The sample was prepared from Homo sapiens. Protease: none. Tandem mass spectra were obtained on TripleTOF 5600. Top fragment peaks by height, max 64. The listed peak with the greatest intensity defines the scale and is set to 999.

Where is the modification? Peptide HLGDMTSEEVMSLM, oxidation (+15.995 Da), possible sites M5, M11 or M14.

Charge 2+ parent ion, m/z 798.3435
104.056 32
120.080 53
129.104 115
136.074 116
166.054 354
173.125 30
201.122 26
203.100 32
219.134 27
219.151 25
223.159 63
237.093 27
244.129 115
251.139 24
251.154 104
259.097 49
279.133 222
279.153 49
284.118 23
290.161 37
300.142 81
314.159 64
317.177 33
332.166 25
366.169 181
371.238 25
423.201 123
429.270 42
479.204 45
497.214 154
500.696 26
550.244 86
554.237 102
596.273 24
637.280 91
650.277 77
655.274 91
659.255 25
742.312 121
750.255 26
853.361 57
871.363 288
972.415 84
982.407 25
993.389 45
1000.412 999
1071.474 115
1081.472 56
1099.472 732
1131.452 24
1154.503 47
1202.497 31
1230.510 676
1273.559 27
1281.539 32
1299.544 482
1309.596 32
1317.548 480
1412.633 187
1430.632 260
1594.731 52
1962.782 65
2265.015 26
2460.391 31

Putting the modification on M14 matches y1 at 166.054, b11 at 1230.510 and b12 at 1317.548; putting it on M11 does not. M14, not M5, is consistent with b9 at 1000.412, b10 at 1099.472 and b11 at 1230.510. M14 bears the modification, and the peptide is HLGDMTSEEVMSLM(+15.99).

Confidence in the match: confident
Assigned peaks:
166.054 → y1 +M(+15.99)
279.133 → y2 +L
366.169 → y3 +S
497.214 → y4 +M
596.273 → y5 +V
251.154 → b2 +HL
423.201 → b4 +GD
554.237 → b5 +M
655.274 → b6 +T
742.312 → b7 +S
871.363 → b8 +E
1000.412 → b9 +E
500.696 → b9++
1099.472 → b10 +V
550.244 → b10++
1230.510 → b11 +M
1317.548 → b12 +S
1430.632 → b13 +L
479.204 → y4-H2O
1281.539 → y12-CH4SO
290.161 → b3-H2O
637.280 → b6-H2O
853.361 → b8-H2O
982.407 → b9-H2O
1081.472 → b10-H2O
1299.544 → b12-H2O
650.277 → b12-H2O++
1412.633 → b13-H2O
223.159 → a2
972.415 → a9
1071.474 → a10
201.122 → internal SL
332.166 → internal MSL